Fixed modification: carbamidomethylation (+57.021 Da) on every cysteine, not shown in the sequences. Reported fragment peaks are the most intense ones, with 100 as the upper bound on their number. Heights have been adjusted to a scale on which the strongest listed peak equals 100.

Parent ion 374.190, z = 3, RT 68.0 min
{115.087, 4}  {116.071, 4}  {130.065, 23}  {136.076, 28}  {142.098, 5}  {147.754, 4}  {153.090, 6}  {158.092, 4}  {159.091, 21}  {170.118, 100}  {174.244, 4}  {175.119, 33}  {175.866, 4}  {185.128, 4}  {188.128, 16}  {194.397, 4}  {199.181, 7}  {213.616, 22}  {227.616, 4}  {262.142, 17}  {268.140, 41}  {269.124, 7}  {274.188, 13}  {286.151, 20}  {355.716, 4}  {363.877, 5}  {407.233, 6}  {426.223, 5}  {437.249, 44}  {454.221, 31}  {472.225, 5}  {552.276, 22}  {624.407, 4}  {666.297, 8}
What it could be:
1. ERWPDYVR (confidence 0.99)
Modified residues: none
Elemental formula: C51H73N15O14
Calculated mass: 1119.5461 Da
Intensity explained: 53%
Precursor neutral mass: 1119.548 Da
Residues the ladder does not order: E1-R2
Fragment annotation: 136.08 [Imm-Y], 158.09 [y1-NH3], 159.09 [Imm-W], 175.12 [y1], 227.62 [b3-H2O++], 268.14 [b2-H2O], 269.12 [b2-NH3], 274.19 [y2], 286.15 [b2], 437.25 [y3], 454.22 [b3-H2O], 472.23 [b3], 552.28 [y4], 666.30 [b5-H2O]

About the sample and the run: The analysed material came from Homo sapiens. Sample details: material: cultured cells; method: SILAC triplex (light, medium, heavy), Q Exactive HCD DDA; mixed cell types: embryonic stem cells, embryonic stem cell-derived MSC, bone marrow-derived MSC; extract: nuclear protein fraction; fraction: 6. Proteins were proteolysed with trypsin. Fragmented by HCD.